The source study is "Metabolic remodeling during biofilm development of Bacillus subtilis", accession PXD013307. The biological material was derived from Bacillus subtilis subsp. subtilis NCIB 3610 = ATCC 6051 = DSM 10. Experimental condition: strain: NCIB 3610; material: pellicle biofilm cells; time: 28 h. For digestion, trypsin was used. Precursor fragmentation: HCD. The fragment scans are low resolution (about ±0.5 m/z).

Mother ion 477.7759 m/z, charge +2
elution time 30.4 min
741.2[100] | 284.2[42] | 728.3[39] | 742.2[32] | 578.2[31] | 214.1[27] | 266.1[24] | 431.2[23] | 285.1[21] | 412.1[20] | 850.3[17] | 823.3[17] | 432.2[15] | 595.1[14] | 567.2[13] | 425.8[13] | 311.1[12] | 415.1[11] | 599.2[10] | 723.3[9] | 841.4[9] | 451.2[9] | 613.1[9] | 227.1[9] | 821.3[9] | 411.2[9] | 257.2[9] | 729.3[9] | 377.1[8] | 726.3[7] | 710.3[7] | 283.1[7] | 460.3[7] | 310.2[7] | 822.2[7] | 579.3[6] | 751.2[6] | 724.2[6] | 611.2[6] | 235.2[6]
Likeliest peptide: LIEALHMK - 85%
Error: +0.4 ppm; Bond coverage: 4 of 7; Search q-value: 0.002; Measured neutral mass: 953.537 Da
Assignments:
415.1  y3
599.2  y5
728.3  y6
841.4  y7
227.1  b2
710.3  y6-H2O
729.3  y6 13C